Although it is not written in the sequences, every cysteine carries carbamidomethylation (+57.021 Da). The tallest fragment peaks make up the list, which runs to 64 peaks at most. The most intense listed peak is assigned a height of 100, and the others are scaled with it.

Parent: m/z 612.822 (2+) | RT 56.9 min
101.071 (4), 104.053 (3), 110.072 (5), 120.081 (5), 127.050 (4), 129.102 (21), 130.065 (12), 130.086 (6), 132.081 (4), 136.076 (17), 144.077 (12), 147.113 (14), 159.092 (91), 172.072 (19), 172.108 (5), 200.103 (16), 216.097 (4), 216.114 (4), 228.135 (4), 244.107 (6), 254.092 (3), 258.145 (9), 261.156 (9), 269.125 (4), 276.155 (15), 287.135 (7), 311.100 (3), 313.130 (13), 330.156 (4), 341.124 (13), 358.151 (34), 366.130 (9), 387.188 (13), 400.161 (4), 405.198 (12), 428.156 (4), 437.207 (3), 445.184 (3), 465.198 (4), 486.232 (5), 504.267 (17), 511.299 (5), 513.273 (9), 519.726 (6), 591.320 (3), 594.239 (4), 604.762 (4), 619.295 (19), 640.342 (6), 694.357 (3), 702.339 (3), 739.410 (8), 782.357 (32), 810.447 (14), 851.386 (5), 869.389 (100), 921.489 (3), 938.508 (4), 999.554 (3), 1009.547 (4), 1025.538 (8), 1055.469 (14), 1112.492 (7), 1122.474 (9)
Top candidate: [+43.0058]-GVSQAVEHINK
ID confidence: 0.80
Alternatives: none
Fragment annotation: 101.071 [imm Q] | 110.072 [imm H] | 129.102 [y1-H2O] | 130.086 [y1-NH3] | 147.113 [y1] | 172.108 [a2] | 200.103 [b2] | 261.156 [y2] | 269.125 [b3-H2O] | 287.135 [b3] | 486.232 [b5] | 504.267 [y9-H2O²⁺] | 511.299 [y4] | 513.273 [y9²⁺] | 640.342 [y5] | 739.410 [y6] | 810.447 [y7] | 938.508 [y8] | 1025.538 [y9]

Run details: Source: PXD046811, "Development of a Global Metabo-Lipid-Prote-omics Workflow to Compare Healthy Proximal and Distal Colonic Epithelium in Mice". Sampled organism(s): Mus musculus. Sample conditions: genotype: wild type; health: healthy. Enzyme: trypsin. MS instrument: Q Exactive HF-X | fragmentation: HCD.